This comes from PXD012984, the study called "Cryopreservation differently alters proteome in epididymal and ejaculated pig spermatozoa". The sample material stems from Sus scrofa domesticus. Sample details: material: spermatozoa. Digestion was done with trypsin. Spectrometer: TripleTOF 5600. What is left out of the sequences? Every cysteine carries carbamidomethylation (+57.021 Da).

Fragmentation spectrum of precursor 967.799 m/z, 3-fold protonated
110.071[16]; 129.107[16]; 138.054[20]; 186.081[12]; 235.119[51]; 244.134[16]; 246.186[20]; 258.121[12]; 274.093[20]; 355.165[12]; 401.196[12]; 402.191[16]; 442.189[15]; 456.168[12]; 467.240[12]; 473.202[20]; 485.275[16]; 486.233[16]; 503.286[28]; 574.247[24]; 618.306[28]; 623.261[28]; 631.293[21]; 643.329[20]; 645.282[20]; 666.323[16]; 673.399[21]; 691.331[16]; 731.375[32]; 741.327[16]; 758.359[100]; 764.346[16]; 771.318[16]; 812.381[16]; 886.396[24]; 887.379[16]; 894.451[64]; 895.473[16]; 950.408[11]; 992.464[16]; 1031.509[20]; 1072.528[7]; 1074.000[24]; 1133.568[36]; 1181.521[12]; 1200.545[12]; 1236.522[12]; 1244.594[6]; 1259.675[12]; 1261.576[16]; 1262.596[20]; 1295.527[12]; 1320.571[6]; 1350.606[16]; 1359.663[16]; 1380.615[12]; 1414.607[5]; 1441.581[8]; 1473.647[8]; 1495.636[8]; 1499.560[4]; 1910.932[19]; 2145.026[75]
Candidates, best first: {"LATDKNDPHLCDFIETHYLDEQVK": "high"}
Chemical formula: C127H193N33O43S
Calculated monoisotopic mass: 2900.3651 Da
Share of listed intensity explained: 38%
Bond coverage: 12 of 23
Residues whose order the peaks leave open: L1-D4, K5-N6, P8-H9, L10-D12, E15-T16, E21-K24
Peak labels: 758.36 is b7, 894.45 is y7, 731.38 is y6, 503.29 is y4, 618.31 is y5, 631.29 is y10(2+), 643.33 is b6, 1031.51 is y8, 110.07 is H immonium, 485.28 is y4-18, 741.33 is b7-17, 764.35 is b13(2+), 812.38 is b14-17(2+), 992.46 is b9, 1261.58 is y10, 1350.61 is y22-17(2+), 401.20 is b4, 1380.62 is b12, 1072.53 is y17(2+), 1244.59 is y10-17